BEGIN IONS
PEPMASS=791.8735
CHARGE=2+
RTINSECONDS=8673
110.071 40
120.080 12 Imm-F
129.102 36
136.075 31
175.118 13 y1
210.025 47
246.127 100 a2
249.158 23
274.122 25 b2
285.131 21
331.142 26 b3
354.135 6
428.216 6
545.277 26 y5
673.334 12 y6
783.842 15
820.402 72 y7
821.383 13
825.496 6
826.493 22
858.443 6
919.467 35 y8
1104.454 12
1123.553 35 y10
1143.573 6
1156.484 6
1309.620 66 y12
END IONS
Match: C(cam)LGEGFVFQGQANR, very high
Modifications: carbamidomethylation on C1 | Chemical formula: C68H103N21O21S | Monoisotopic mass: 1581.7358 Da | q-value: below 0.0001 | Protein: Malto-oligosyltrehalose trehalohydrolase (treZ, Q88FN8) | Residues: 335-348 | Organism: Pseudomonas putida

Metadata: Source species: Pseudomonas putida KT2440. Sample conditions: strain: PaW85 (KT2440 isogenic); material: whole cells; genotype: wild type; medium: M9 glucose + casamino acids; time: mid-log phase. Proteins were subjected to digestion with trypsin. Instrument for these spectra: LTQ Orbitrap XL.